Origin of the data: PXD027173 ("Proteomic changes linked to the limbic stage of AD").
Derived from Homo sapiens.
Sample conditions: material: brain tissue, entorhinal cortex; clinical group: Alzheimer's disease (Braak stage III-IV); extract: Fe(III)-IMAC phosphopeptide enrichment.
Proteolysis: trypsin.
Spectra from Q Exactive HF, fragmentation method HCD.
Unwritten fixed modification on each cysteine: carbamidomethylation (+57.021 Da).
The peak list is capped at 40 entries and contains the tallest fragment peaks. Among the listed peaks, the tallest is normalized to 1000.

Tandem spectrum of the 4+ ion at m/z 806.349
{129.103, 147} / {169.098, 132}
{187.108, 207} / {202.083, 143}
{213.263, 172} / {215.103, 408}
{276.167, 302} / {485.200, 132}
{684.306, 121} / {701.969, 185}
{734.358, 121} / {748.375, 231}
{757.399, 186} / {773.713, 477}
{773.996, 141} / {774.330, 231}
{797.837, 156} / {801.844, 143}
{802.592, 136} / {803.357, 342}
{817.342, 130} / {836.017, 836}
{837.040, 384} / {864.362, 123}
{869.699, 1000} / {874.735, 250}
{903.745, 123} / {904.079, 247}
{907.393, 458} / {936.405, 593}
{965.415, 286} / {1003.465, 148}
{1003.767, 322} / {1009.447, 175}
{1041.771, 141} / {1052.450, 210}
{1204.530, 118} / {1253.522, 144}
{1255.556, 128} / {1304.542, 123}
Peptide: VDNSSLTGESEPQTRS[+79.9663]PDCTHDNPLETR
Confidence: fair
Alternative assignments: VDNSSLTGESEPQTRSPDCT[+79.9663]HDNPLETR - speculative; VDNSSLTGESEPQT[+79.9663]RSPDCTHDNPLETR - speculative
From protein: Sodium/potassium-transporting ATPase subunit alpha-3 (ATP1A3, P13637)
Taxon: Homo sapiens
Observed mass: 3221.367 Da
Annotation (best match): 276.167 = y2, 1052.450 = y17^2, 701.969 = y17^3, 773.996 = y19^3, 1253.522 = y21^2, 836.017 = y21^3, 869.699 = y22^3, 907.393 = y23^3, 936.405 = y24^3, 965.415 = y25^3, 1041.771 = y27^3, 215.103 = b2, 1003.465 = y17-H3PO4^2, 1204.530 = y21-H3PO4^2, 485.200 = b5-H2O, 187.108 = a2, 801.844 = prec-H2O^4, 202.083 = internal NS, 774.330 = y19^3 13C